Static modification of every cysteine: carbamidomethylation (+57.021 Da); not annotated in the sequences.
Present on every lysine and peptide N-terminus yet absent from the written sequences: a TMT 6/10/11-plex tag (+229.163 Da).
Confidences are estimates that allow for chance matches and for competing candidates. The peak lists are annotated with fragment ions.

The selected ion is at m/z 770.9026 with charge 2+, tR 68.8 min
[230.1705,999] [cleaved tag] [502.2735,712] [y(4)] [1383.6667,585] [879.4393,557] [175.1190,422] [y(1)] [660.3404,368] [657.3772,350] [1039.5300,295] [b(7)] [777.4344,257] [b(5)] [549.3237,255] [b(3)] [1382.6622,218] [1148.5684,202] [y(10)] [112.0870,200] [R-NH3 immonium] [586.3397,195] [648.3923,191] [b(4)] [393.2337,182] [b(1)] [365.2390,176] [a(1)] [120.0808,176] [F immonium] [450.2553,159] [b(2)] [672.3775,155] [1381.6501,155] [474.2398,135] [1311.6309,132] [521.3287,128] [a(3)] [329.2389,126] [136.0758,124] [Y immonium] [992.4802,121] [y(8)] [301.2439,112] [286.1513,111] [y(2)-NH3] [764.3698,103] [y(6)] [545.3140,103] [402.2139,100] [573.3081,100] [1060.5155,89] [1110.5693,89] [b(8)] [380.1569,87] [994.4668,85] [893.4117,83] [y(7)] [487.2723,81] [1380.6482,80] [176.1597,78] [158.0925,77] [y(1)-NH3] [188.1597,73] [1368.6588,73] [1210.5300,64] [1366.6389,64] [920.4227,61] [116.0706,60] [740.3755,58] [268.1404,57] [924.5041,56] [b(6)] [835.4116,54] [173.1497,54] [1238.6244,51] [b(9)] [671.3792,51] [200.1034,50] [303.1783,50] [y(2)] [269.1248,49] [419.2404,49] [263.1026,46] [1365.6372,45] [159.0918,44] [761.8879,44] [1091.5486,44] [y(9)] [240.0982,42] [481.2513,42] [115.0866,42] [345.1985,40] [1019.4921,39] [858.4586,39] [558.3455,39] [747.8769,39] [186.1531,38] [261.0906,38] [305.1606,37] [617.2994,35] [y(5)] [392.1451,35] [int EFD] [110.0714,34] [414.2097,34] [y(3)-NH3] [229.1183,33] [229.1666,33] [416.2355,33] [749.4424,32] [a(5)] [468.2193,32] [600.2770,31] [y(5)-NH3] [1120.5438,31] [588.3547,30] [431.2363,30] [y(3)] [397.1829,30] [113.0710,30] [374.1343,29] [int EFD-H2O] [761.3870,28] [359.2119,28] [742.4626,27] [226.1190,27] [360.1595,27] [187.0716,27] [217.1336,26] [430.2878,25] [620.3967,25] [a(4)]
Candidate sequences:
1. YGVVEFDAQQR, 99%
Chemical formula: C66[13C]4H106N17[15N]O21
Monoisotopic mass: 1539.7884 Da
Intensity explained: 49%
Backbone bonds with an ion: 10 of 10
Protein match: Glucose-1-phosphate thymidylyltransferase (Synpcc7942_2101, Q31LD8)
Species: Synechococcus elongatus
Neutral mass: 1539.791 Da
Order not fixed by the main ion series: none

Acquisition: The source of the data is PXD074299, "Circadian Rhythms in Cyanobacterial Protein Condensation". Taxonomy: Synechococcus elongatus PCC 7942 = FACHB-805. Recorded for this sample: strain: PCC 7942; time: dawn; extract: insoluble pellet fraction. The sample was digested using trypsin. The measurements used Orbitrap Fusion Lumos as the mass spectrometer and HCD for fragmentation.